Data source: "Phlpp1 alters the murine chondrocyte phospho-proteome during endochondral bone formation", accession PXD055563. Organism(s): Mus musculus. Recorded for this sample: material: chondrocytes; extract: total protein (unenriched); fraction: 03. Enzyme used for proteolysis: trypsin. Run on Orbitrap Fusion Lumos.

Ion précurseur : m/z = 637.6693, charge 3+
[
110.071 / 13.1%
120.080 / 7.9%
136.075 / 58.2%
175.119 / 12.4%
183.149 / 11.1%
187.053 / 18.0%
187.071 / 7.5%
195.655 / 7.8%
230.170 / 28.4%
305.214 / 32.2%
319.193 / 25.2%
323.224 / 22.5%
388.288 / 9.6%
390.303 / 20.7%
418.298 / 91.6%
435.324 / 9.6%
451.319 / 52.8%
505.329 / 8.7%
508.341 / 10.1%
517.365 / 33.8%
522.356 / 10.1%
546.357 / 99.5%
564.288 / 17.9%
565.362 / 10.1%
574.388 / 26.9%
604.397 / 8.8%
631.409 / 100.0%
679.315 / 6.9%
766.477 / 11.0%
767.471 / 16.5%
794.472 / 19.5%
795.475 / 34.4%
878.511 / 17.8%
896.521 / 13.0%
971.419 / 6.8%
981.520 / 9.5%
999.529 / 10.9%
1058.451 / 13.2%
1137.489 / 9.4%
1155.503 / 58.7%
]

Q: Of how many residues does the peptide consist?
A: Number of residues: 13.

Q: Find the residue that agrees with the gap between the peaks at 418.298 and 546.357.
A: The gap comes to 128.059. The residue that fits is glutamine (Q), residue mass 128.059.

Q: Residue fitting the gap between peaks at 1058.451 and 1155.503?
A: A gap of 97.052 fits proline (P), residue mass 97.053.

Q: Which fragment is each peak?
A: imm. F 120.080 | imm. Y 136.075 | y1 175.119 | tag ion 305.214 | a1 390.303 | b1 418.298 | b2 546.357 | y4 564.288 | y5 679.315 | y7 971.419 | y8 1058.451 | y9-H2O 1137.489 | y9 1155.503

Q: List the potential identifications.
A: (tmtpro)-IQPLPSYEDQNFR (0.99)